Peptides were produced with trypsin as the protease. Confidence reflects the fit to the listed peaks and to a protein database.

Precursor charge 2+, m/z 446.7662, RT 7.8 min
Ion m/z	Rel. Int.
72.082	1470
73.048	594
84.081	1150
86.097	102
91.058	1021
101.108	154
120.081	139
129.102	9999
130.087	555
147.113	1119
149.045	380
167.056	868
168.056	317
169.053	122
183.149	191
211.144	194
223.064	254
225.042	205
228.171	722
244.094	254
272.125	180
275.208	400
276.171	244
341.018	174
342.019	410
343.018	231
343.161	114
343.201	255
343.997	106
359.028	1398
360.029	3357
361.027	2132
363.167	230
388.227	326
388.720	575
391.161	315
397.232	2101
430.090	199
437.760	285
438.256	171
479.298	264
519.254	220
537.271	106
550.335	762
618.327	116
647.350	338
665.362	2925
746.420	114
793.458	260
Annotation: 72.082 = immonium V, 84.081 = immonium K-17, 101.108 = immonium K, 120.081 = immonium F, 129.102 = y1-18, 130.087 = y1-17, 147.113 = y1, 211.144 = b2-17, 228.171 = b2, 244.094 = internal DAG, 275.208 = y2, 343.201 = b3, 388.227 = y7-18^2, 388.720 = y7-17^2, 391.161 = internal DAGF, 397.232 = y7^2, 437.760 = precursor-18^2, 438.256 = precursor-17^2, 479.298 = y4, 550.335 = y5, 618.327 = b6, 647.350 = y6-18, 665.362 = y6, 746.420 = b7, 793.458 = y7
Leading candidate: VKDAGFKK (almost certain, 99%)
Precursor error: +0.1 ppm
Explained intensity: 65%
Backbone bonds with an ion: 6 of 7
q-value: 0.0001
Order not fixed by the main ion series: G5-F6